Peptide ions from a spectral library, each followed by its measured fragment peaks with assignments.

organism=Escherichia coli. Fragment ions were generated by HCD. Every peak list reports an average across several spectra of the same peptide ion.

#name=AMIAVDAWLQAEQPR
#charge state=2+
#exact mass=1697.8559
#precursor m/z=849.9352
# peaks
picco 120.08 int. 364
picco 127.09 int. 176
picco 129.10 int. 297
picco 136.08 int. 229
picco 143.12 int. 98 (int AV-CO)
picco 147.11 int. 126
picco 159.09 int. 144 (Imm-W)
picco 171.11 int. 111 (int AV)
picco 175.09 int. 298 (a2)
picco 175.12 int. 403 (y1)
picco 183.11 int. 105
picco 183.15 int. 98
picco 185.13 int. 239 (int IA)
picco 197.13 int. 130
picco 200.14 int. 536
picco 201.12 int. 101
picco 203.09 int. 827 (b2)
picco 215.14 int. 100
picco 228.13 int. 261
picco 242.15 int. 173 (int LQ)
picco 245.13 int. 98 (int MI)
picco 255.15 int. 124 (y2-NH3)
picco 258.11 int. 147 (int EQ)
picco 271.15 int. 97
picco 272.17 int. 634 (y2)
picco 316.17 int. 745 (b3)
picco 357.18 int. 103 (int AVDA)
picco 387.21 int. 447 (b4)
picco 400.23 int. 370 (y3)
picco 529.27 int. 197 (y4)
picco 600.31 int. 399 (y5)
picco 710.36 int. 97 (y6-H2O)
picco 711.35 int. 103 (y6-NH3)
picco 728.37 int. 566 (y6)
picco 841.45 int. 766 (y7)
picco 1027.53 int. 678 (y8)
picco 1098.57 int. 555 (y9)
picco 1213.60 int. 999 (y10)
picco 1312.67 int. 430 (y11)
picco 1383.70 int. 347 (y12)
END
Confidence: 0.99